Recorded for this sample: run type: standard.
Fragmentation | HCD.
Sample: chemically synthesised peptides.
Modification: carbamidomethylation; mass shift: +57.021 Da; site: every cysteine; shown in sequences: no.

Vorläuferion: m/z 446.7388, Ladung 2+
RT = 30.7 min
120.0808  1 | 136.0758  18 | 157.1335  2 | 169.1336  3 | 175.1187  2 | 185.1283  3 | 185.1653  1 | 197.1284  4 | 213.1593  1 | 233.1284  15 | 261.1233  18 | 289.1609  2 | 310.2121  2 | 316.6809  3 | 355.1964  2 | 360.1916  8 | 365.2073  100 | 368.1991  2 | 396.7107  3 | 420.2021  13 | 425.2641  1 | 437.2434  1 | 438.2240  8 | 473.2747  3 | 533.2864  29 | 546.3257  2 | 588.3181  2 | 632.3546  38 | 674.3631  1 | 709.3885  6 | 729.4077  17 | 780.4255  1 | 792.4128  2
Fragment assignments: 175.1187 y1 +R | 289.1609 y2 +N | 420.2021 y3 +M | 533.2864 y4 +L | 632.3546 y5 +V | 316.6809 y5++ | 729.4077 y6 +P | 365.2073 y6++ | 261.1233 b2 +YP | 360.1916 b3 +V | 473.2747 b4 +L | 233.1284 a2 | 438.2240 prec-NH3++ | 169.1336 int PV-CO | 185.1653 int VL-CO | 197.1284 int PV | 213.1593 int VL | 310.2121 int PVL | 136.0758 imm(Y)
Plausible peptides:
1) YPVLMNR: 0.99
Error: -0.7 ppm
Explained intensity: 90%
Bonds covered: 6 of 6
Precursor neutral mass: 891.463 Da